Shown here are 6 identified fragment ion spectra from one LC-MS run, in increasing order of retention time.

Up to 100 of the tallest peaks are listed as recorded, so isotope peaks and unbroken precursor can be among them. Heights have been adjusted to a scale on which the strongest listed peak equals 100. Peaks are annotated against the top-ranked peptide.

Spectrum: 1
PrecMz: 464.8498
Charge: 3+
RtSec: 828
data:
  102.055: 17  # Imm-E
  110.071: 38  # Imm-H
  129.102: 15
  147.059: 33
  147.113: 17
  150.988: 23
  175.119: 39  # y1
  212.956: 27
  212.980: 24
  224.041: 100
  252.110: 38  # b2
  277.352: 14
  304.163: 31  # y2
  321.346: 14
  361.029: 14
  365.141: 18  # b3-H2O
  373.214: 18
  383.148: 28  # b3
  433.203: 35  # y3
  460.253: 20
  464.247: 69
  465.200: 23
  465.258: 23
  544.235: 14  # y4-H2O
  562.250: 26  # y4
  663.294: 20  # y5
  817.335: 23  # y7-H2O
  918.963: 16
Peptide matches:
- HNMC[Propionamide]GDTEEER picked at isotope +1 (99%)
Monoisotopic mass: 1390.5242 Da | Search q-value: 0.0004 | Precursor neutral mass: 1391.528 Da (M+1 peak)

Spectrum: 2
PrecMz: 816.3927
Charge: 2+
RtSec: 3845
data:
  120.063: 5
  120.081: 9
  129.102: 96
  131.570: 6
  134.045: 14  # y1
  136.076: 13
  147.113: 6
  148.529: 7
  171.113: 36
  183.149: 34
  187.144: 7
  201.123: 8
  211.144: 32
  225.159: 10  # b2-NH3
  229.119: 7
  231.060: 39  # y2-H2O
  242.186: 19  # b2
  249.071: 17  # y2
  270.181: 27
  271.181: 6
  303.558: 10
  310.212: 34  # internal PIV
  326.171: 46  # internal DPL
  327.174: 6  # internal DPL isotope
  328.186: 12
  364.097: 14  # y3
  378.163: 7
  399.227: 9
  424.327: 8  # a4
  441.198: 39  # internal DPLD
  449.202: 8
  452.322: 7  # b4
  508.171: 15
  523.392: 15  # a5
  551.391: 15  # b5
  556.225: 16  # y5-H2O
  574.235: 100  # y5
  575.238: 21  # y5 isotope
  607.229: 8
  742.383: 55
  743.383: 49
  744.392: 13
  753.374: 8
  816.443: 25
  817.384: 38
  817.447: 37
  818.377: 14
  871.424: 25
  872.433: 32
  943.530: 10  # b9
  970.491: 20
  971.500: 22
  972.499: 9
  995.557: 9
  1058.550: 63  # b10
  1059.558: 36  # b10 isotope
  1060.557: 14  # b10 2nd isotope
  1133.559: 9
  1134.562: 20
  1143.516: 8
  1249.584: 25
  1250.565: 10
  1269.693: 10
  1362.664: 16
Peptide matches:
- KIPIVSSM[Oxidation]ADPLDDD (99%)
Monoisotopic mass: 1630.7760 Da | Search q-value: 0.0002 | Precursor neutral mass: 1630.771 Da

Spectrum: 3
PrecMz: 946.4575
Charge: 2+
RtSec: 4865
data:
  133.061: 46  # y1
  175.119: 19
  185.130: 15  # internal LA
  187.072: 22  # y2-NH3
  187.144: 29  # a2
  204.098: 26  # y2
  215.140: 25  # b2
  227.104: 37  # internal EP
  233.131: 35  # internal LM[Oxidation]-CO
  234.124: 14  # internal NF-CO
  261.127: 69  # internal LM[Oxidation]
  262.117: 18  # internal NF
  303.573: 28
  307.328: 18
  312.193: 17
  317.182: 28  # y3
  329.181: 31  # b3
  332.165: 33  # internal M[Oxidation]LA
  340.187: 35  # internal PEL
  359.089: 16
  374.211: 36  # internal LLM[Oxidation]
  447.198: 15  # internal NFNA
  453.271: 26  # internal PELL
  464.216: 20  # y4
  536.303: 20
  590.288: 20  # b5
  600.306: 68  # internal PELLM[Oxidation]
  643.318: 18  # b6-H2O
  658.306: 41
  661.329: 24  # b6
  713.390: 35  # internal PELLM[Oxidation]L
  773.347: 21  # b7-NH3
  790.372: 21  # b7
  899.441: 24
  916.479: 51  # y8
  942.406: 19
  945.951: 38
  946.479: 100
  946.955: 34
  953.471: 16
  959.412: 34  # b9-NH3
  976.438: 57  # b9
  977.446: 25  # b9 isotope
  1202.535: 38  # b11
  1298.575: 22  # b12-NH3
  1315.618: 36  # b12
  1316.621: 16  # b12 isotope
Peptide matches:
- TLNFNAEGEPELLM[Oxidation]LAN (99%)
Monoisotopic mass: 1890.9033 Da | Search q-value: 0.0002 | Precursor neutral mass: 1890.900 Da

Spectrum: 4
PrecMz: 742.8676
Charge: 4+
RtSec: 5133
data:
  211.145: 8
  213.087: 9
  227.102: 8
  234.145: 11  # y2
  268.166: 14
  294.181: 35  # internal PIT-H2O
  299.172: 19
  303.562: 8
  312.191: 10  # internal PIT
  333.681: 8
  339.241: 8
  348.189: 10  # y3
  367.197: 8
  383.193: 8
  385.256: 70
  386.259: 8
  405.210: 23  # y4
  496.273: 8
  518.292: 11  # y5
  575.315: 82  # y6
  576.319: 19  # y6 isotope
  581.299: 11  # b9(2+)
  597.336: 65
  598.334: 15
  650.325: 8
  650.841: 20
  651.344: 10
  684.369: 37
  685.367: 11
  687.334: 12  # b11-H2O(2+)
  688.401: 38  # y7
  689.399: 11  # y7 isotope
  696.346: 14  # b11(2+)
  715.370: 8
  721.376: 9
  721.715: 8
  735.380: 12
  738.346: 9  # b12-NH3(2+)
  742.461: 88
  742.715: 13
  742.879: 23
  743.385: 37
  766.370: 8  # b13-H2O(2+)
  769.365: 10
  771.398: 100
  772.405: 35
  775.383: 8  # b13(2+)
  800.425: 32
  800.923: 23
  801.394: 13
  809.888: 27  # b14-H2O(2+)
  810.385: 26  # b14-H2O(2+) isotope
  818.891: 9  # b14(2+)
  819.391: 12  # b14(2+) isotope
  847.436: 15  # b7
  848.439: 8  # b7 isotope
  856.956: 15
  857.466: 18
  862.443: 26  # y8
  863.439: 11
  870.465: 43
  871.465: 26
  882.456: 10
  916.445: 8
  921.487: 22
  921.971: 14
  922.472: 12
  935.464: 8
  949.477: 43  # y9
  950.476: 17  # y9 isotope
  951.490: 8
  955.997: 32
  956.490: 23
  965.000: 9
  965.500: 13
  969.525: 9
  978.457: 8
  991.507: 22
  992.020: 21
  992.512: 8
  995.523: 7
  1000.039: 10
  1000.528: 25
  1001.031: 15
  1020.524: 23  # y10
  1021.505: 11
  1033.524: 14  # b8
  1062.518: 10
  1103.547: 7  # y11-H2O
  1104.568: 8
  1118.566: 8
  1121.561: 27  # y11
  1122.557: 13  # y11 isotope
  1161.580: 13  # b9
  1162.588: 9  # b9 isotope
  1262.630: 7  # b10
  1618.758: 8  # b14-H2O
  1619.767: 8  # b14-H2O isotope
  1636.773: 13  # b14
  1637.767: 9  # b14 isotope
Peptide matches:
- VPVLDHWWQTETGSPITASC[Propionamide]IGLGNSK picked at isotope +1 (99%)
Monoisotopic mass: 2966.4596 Da | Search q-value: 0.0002 | Precursor neutral mass: 2967.441 Da (M+1 peak)

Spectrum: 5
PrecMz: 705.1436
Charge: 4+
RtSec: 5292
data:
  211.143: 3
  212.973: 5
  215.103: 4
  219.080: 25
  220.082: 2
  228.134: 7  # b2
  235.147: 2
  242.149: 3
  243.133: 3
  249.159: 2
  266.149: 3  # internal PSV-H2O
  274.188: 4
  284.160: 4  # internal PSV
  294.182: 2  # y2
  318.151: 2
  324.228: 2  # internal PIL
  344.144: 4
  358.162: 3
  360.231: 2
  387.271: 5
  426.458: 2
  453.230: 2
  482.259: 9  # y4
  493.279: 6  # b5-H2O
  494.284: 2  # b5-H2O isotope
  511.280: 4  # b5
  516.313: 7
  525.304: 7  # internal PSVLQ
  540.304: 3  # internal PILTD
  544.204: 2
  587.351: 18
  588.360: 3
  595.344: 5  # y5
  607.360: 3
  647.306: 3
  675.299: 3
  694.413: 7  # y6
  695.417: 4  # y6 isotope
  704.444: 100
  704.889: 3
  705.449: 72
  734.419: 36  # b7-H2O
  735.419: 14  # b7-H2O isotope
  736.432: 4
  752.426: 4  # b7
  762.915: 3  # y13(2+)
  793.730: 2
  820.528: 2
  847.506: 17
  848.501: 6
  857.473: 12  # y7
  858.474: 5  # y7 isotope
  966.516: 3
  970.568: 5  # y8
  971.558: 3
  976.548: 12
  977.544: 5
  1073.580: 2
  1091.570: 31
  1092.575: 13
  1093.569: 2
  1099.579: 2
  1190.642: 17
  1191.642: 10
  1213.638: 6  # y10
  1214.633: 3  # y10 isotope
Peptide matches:
- LNPSVLQPILTDPTLNELYVISTFK picked at isotope +2 (90%)
Monoisotopic mass: 2814.5419 Da | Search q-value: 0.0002 | Precursor neutral mass: 2816.545 Da (M+2 peak)

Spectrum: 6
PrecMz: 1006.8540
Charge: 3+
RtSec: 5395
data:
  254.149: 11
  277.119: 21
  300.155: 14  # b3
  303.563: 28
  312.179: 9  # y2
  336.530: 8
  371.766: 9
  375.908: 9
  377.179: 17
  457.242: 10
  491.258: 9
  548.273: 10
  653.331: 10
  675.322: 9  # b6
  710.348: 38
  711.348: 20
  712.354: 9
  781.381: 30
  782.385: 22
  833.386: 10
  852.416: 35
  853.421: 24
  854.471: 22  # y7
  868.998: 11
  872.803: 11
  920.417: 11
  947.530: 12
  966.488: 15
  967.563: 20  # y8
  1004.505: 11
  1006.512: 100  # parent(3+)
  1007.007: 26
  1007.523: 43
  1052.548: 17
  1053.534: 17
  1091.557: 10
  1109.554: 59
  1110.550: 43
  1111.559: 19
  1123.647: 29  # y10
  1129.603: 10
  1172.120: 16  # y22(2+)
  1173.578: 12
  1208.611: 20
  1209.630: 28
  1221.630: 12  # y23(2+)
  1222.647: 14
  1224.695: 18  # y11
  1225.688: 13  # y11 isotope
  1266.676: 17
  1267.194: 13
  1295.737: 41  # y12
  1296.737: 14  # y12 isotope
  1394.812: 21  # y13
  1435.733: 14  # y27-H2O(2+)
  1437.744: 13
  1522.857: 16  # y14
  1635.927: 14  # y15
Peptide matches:
- EAVFEVSDTM[Oxidation]SAVLQVATGVISTLQIHR picked at isotope +1 (90%)
Monoisotopic mass: 3016.5539 Da | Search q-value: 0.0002 | Precursor neutral mass: 3017.540 Da (M+1 peak)

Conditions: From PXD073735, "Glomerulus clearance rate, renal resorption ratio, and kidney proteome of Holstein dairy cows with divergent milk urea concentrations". This sample is of Bos taurus origin. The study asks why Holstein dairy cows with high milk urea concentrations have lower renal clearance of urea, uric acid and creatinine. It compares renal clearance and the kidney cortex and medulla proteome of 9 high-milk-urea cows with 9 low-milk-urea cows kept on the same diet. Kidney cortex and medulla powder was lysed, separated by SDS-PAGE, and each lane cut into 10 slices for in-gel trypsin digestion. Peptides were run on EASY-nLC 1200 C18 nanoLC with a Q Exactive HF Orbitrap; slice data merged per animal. Conditions of this sample: strain: German Holstein; material: kidney cortex and medulla; medium: total mixed ration, 15% crude protein. The digestion used trypsin. Spectra were acquired on Q Exactive HF.